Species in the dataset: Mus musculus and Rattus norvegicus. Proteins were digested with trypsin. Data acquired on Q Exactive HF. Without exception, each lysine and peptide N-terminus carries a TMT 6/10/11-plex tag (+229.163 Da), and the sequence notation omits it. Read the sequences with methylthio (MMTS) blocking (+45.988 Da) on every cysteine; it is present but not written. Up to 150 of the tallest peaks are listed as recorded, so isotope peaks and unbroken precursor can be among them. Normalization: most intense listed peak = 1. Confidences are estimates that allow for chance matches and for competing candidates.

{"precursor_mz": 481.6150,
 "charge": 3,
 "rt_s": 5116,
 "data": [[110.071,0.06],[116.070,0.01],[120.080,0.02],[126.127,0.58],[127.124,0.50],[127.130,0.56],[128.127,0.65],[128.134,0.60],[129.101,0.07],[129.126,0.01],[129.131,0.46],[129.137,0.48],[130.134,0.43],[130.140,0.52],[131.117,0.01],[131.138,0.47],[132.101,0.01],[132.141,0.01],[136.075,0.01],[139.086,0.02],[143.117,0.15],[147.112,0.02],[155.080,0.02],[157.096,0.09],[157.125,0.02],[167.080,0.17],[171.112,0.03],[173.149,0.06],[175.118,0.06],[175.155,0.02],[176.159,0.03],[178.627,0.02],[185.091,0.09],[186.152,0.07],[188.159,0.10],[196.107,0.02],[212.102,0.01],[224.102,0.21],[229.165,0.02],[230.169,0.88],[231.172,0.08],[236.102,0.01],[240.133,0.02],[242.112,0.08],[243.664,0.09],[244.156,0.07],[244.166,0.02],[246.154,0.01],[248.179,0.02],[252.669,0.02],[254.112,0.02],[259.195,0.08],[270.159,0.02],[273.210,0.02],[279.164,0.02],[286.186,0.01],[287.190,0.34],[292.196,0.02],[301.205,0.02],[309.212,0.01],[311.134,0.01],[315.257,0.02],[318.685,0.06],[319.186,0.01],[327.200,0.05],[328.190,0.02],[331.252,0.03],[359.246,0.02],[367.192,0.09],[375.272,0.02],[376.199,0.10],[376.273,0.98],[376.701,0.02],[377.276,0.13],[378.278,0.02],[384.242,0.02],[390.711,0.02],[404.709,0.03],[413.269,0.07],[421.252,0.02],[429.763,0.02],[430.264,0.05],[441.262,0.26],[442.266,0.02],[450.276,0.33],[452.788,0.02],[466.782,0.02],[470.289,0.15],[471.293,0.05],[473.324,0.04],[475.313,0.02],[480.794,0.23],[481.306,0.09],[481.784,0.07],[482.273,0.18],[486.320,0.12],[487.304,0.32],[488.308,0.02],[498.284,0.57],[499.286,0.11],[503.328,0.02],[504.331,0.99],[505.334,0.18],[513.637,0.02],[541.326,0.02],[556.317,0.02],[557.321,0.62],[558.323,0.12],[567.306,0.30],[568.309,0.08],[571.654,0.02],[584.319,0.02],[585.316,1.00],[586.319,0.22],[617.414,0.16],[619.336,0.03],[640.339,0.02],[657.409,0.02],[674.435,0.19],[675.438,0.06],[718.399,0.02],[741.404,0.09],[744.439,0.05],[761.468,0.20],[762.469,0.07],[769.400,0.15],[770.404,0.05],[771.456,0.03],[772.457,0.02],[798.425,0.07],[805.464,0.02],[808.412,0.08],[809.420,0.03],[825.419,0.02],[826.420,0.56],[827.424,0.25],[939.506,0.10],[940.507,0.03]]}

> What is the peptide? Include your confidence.
1. GPGGSPSGLQK [secure]

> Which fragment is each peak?
- reporter ion, 126.127
- reporter ion, 127.124
- reporter ion, 127.130
- reporter ion, 128.127
- reporter ion, 128.134
- reporter ion, 129.126
- reporter ion, 129.131
- reporter ion, 129.137
- reporter ion, 130.134
- reporter ion, 130.140
- reporter ion, 131.138
- reporter ion isotope, 132.141
- int GL-CO, 143.117
- int PG, 155.080
- int SP-CO, 157.096
- int SP-H2O, 167.080
- int GL, 171.112
- int SP, 185.091
- int PGG, 212.102
- int GSP-H2O, 224.102
- tag ion, 230.169
- tag ion isotope, 231.172
- int GSP, 242.112
- y2-NH3^2+, 244.156
- y2^2+, 252.669
- a1, 259.195
- b1, 287.190
- y3^2+, 309.212
- y1-NH3, 359.246
- y1, 376.273
- y1 isotope, 377.276
- y1 2nd isotope, 378.278
- b2, 384.242
- a3, 413.269
- y6-NH3^2+, 421.252
- y6^2+, 429.763
- b3, 441.262
- b3 isotope, 442.266
- a4, 470.289
- a4 isotope, 471.293
- y2-H2O, 486.320
- y2-NH3, 487.304
- y2-NH3 isotope, 488.308
- b4, 498.284
- b4 isotope, 499.286
- y2, 504.331
- y2 isotope, 505.334
- a5, 557.321
- a5 isotope, 558.323
- b5-H2O, 567.306
- b5-H2O isotope, 568.309
- b5, 585.316
- b5 isotope, 586.319
- y3, 617.414
- y4-NH3, 657.409
- y4, 674.435
- y4 isotope, 675.438
- a7, 741.404
- y5-NH3, 744.439
- y5, 761.468
- y5 isotope, 762.469
- b7, 769.400
- b7 isotope, 770.404
- a8, 798.425
- b8-H2O, 808.412
- b8-H2O isotope, 809.420
- b8, 826.420
- b8 isotope, 827.424
- b9, 939.506
- b9 isotope, 940.507

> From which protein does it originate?
Protein phosphatase 1 regulatory subunit 14A (Ppp1r14a, Q91VC7, Mus musculus), residues 22 to 32 (not unique: other genes encoding it, 1).

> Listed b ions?
b1, b2, b3, b4, b5, b7, b8 and b9.